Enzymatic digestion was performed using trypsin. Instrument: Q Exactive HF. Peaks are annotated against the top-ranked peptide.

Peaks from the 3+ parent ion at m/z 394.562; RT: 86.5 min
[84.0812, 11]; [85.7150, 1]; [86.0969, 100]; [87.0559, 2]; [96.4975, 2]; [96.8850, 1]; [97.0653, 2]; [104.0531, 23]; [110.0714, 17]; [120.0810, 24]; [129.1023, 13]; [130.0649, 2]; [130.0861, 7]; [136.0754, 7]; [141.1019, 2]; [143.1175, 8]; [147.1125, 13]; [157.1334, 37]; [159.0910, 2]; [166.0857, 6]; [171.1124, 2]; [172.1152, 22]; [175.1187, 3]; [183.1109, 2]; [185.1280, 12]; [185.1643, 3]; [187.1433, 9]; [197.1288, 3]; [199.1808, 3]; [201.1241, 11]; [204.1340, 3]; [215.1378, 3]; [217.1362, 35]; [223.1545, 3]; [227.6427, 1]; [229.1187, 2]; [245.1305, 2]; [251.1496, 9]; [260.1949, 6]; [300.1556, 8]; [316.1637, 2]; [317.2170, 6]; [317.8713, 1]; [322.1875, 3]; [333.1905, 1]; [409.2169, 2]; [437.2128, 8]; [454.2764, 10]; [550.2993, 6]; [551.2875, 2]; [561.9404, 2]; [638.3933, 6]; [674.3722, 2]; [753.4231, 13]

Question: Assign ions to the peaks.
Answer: 84.0812 [K-NH3 immonium], 86.0969 [L/I immonium], 104.0531 [M immonium], 110.0714 [H immonium], 129.1023 [y1-H2O], 130.0861 [y1-NH3], 143.1175 [LG-CO internal], 147.1125 [y1], 157.1334 [IA-CO internal], 171.1124 [LG internal], 185.1280 [IA internal], 201.1241 [LD-CO internal], 204.1340 [y2], 217.1362 [a2], 223.1545 [IH-CO internal], 227.6427 [y4++], 229.1187 [LD internal], 245.1305 [b2], 251.1496 [IH internal], 300.1556 [ALD internal], 316.1637 [b3], 317.2170 [y3], 322.1875 [AIH internal], 437.2128 [DAIH internal], 454.2764 [y4], 638.3933 [y6], 753.4231 [y7]

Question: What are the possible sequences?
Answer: MIALDAIHLGK
Estimated confidence: 99%
Close rivals: -

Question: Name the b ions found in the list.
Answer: b2 and b3.

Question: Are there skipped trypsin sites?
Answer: Zero.

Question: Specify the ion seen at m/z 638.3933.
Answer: m/z 638.3933 is y6: the last 6 residues (AIHLGK), charge 1+.

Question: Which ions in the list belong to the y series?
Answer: y1, y2, y3, y4, y6 and y7.